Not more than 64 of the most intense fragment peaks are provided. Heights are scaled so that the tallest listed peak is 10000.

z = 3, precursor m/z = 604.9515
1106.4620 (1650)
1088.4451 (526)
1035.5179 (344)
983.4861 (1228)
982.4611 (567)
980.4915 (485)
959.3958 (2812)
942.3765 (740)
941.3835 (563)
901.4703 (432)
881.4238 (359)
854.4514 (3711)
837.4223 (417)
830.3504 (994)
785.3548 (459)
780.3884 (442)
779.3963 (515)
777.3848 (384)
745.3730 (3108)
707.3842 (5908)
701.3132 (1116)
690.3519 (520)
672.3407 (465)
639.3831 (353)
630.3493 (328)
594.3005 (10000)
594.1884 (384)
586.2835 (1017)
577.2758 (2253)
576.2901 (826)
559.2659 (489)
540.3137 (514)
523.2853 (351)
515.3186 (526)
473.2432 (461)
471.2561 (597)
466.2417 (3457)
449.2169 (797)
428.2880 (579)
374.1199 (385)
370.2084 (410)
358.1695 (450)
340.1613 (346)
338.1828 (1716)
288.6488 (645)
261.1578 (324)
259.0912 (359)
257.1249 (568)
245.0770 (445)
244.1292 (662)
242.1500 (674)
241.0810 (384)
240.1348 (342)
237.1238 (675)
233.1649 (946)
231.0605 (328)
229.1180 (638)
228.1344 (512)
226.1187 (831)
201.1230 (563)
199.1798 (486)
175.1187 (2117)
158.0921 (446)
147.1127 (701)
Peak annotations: 175.1187 y1, 338.1828 y2, 466.2417 y3, 594.3005 y4, 707.3842 y5, 854.4514 y6, 983.4861 y7, 785.3548 y12^2+, 244.1292 b2, 358.1695 b3, 471.2561 b4, 586.2835 b5, 701.3132 b6, 830.3504 b7, 959.3958 b8, 1106.4620 b9, 158.0921 y1-17, 449.2169 y3-17, 576.2901 y4-18, 577.2758 y4-17, 690.3519 y5-17, 837.4223 y6-17, 226.1187 b2-18, 340.1613 b3-18, 941.3835 b8-18, 942.3765 b8-17, 1088.4451 b9-18, 201.1230 int(LD-28), 228.1344 int(NL), 229.1180 int(LD), 231.0605 int(DD), 233.1649 int(FL-28), 241.0810 int(EE-18), 242.1500 int(LQ), 245.0770 int(DE), 257.1249 int(QQ), 259.0912 int(EE), 261.1578 int(FL), 370.2084 int(LQQ), 374.1199 int(DEE)
Sequence: DKNLDDEEFLQQYR (prob. 0.99)
Error: +0.0 ppm; Explained intensity: 79%; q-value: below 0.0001; From protein: Phosducin-like protein (Pdcl, Q9DBX2); Taxon: Mus musculus; Neutral mass: 1811.833 Da

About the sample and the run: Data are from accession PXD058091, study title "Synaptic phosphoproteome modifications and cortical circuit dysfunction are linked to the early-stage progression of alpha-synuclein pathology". Sample organism: Mus musculus. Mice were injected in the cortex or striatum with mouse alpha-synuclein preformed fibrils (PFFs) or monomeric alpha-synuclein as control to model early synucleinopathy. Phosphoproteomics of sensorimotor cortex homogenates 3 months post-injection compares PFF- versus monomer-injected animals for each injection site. Recorded for this sample: strain: C57; material: sensorimotor cortex homogenate; treatment: alpha-synuclein preformed fibrils; time: 3 months post-injection; extract: phosphopeptide enrichment (PolyMAC). Protein digestion was performed with trypsin. Acquisition: HCD on Orbitrap Fusion Lumos.